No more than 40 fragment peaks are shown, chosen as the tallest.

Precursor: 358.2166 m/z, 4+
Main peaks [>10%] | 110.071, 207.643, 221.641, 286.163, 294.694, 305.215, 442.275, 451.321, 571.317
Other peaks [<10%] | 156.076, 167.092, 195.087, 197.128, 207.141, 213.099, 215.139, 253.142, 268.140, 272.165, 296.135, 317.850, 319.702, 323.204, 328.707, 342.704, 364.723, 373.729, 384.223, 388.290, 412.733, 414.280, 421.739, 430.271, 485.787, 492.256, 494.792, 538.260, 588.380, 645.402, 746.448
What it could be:
1. [TMTpro]-HELTGHK[TMTpro], probability 99%
Modifications: a TMTpro tag on the N-terminus and a TMTpro tag on K7 | Elemental formula: C51[13C]14H106N14[15N]4O17 | Intensity explained: 78% | Backbone bonds with an ion: 6 of 6 | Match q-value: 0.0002 | Protein: 5'-AMP-activated protein kinase catalytic subunit alpha-1 (PRKAA1, Q13131) | Position in protein: 46-52 | Taxon: Homo sapiens | Residues the ladder does not order: none
Explained peaks:
mz,ion
451.321,y1
588.380,y2
294.694,y2++
645.402,y3
323.204,y3++
746.448,y4
373.729,y4++
430.271,y5++
494.792,y6++
442.275,b1
221.641,b1++
571.317,b2
286.163,b2++
342.704,b3++
421.739,b5++
364.723,y4-H2O++
485.787,y6-H2O++
384.223,b4-H2O++
412.733,b5-H2O++
414.280,a1
167.092,GH-CO internal
195.087,GH internal
197.128,LT-H2O internal
215.139,LT internal
296.135,TGH internal
110.071,immonium H
305.215,cleaved tag

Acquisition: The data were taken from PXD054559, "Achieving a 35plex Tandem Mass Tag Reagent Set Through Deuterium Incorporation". Organism(s): Homo sapiens. Conditions of this sample: material: cells. Enzyme used for proteolysis: trypsin. Fragmentation: HCD.